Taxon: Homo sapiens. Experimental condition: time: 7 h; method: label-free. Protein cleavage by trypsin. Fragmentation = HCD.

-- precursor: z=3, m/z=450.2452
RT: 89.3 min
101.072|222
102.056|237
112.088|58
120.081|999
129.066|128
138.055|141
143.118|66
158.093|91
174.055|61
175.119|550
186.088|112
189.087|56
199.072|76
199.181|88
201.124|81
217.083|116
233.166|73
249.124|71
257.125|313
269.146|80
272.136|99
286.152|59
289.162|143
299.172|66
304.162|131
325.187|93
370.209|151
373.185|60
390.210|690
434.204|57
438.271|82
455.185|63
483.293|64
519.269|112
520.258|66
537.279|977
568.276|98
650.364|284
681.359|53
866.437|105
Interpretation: AGQLLSELFTNR, fairly high or AGQLISELFTNR, very low
The I/L forms fit the peaks equally well.
Molecular formula: C59H97N17O19; Cleavages seen: 9 of 11; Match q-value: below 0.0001; Neutral mass: 1347.714 Da; Order not fixed by the main ion series: A1-G2, S6-E7
Explained peaks (best match):
- 120.08: imm. F
- 537.28: y4
- 390.21: y3
- 175.12: y1
- 257.13: b3
- 650.36: y5
- 102.06: imm. E
- 101.07: a2
- 370.21: b4
- 289.16: y2
- 129.07: b2
- 217.08: int. SE
- 519.27: y4-H2O
- 186.09: int. GQ
- 866.44: y7
- 272.14: y2-NH3
- 158.09: y1-NH3
- 201.12: int. LS
- 269.15: y4^2
- 199.07: int. SE-H2O
- 249.12: int. FT
- 520.26: y4-NH3
- 299.17: int. GQL
- 483.29: b5
- 373.19: y3-NH3
- 112.09: imm. R-NH3
- 189.09: int. SE-CO
- 681.36: b7-H2O